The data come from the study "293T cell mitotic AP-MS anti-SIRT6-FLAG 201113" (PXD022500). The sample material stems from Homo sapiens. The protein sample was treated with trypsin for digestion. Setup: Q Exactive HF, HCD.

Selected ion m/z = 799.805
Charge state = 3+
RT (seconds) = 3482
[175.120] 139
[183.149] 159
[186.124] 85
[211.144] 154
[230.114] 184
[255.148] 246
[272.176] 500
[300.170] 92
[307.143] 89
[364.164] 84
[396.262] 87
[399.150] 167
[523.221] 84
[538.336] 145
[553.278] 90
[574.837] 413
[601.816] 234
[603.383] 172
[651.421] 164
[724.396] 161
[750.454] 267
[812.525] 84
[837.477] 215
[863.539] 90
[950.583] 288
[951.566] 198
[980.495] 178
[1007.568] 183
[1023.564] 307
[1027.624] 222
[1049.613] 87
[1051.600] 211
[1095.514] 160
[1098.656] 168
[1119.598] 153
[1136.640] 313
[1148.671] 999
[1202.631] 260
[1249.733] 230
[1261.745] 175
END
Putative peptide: WLGEPIK(+57.02)AAILPTSIFLTNKK
Estimated probability: 25%
Runners-up: WLGE(+57.02)PIKAAILPTSIFLTNKK (15%); something else (60%)
Measured neutral mass: 2396.393 Da
Fragment annotation (best match): int PI-CO at 183.15 | int PI at 211.14 | a2 at 272.18 | b2 at 300.17 | int PIK(+57.02) at 396.26 | int PIK(+57.02)AA at 538.34 | y10^2 at 574.84 | y5 at 603.38 | int PIK(+57.02)AAI at 651.42 | y6 at 750.45 | y7 at 863.54 | y8 at 950.58 | b9 at 1023.56 | y19^2 at 1049.61 | y9 at 1051.60 | b10-NH3 at 1119.60 | b10 at 1136.64 | y10 at 1148.67 | b11 at 1249.73 | y11 at 1261.75